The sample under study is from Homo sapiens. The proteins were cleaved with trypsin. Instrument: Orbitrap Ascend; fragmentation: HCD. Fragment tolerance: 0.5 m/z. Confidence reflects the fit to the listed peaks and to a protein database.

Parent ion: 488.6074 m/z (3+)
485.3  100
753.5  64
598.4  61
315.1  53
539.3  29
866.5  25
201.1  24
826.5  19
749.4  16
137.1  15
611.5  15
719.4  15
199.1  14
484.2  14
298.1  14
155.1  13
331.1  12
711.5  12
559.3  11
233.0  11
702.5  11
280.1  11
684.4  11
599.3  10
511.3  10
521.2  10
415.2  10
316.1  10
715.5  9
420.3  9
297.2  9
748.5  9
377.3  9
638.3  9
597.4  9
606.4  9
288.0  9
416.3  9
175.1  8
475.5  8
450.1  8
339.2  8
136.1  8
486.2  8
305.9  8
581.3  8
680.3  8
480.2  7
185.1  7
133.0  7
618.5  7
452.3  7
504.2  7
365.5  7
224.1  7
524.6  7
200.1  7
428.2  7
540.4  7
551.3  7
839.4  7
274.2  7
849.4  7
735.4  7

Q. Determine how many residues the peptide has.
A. Residues: 13.

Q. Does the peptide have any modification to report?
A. Yes; a heavy SILAC label on K2, carbamidomethylation on C12 and a heavy SILAC label on K13.

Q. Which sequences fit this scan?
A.
1) SK[+8.0142]DSLVDIIGIC[+57.0215]K[+8.0142] (firm)

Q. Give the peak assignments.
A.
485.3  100 y4
753.5  64 b7
598.4  61 y5
315.1  53 y2
539.3  29 b5
866.5  25 b8
201.1  24 unknown
826.5  19 y7
749.4  16 unknown
137.1  15 unknown
611.5  15 unknown
719.4  15 unknown
199.1  14 unknown
484.2  14 unknown
298.1  14 y2-NH3
155.1  13 y1
331.1  12 unknown
711.5  12 y6
559.3  11 unknown
233.0  11 unknown
702.5  11 unknown
280.1  11 unknown
684.4  11 unknown
599.3  10 y5 isotope
511.3  10 unknown
521.2  10 unknown
415.2  10 unknown
316.1  10 unknown
715.5  9 unknown
420.3  9 unknown
297.2  9 y2-H2O
748.5  9 unknown
377.3  9 b7++
638.3  9 b6
597.4  9 unknown
606.4  9 unknown
288.0  9 unknown
416.3  9 unknown
175.1  8 unknown
475.5  8 unknown
450.1  8 unknown
339.2  8 b3
136.1  8 unknown
486.2  8 y4 isotope
305.9  8 unknown
581.3  8 y5-NH3
680.3  8 unknown
480.2  7 unknown
185.1  7 unknown
133.0  7 unknown
618.5  7 unknown
452.3  7 unknown
504.2  7 unknown
365.5  7 unknown
224.1  7 b2
524.6  7 unknown
200.1  7 unknown
428.2  7 y3
540.4  7 b5 isotope
551.3  7 unknown
839.4  7 unknown
274.2  7 unknown
849.4  7 b8-NH3
735.4  7 b7-H2O

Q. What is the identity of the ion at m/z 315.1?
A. For m/z 315.1, the assignment is y2: the last 2 residues (CK), charge 1+.

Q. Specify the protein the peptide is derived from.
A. Replication protein A 70 kDa DNA-binding subunit (RPA1, P27694), residues 312 to 324.